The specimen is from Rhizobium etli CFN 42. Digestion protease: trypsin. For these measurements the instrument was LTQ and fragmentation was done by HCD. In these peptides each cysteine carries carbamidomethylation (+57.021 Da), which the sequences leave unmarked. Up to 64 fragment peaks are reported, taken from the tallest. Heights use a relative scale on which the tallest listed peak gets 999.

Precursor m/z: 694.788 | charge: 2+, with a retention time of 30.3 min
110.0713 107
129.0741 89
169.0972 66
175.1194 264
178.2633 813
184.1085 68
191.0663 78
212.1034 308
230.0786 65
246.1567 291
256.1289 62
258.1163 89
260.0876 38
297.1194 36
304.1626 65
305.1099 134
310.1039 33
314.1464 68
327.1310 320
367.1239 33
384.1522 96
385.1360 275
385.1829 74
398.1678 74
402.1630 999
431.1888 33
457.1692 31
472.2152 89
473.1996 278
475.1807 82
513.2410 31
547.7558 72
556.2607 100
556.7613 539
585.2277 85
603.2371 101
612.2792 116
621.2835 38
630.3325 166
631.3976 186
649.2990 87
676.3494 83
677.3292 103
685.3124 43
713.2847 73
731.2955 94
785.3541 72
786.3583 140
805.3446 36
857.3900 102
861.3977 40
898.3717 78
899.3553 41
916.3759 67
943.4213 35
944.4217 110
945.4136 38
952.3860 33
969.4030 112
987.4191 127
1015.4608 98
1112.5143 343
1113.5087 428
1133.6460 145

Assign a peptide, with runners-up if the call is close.
SGDSGAGAQGQAPNDG (0.99)

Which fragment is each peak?
| m/z | ion |
|---|---|
| 191.0663 | y2 |
| 260.0876 | b3 |
| 305.1099 | y3 |
| 314.1464 | QGQ internal |
| 327.1310 | PND internal |
| 384.1522 | y4-H2O |
| 385.1360 | y4-NH3 |
| 385.1829 | AQGQ internal |
| 398.1678 | APND internal |
| 402.1630 | y4 |
| 457.1692 | b6-H2O |
| 473.1996 | y5 |
| 475.1807 | b6 |
| 585.2277 | b8-H2O |
| 603.2371 | b8 |
| 713.2847 | b9-H2O |
| 731.2955 | b9 |
| 898.3717 | b11-H2O |
| 899.3553 | b11-NH3 |
| 916.3759 | b11 |
| 969.4030 | b12-H2O |
| 987.4191 | b12 |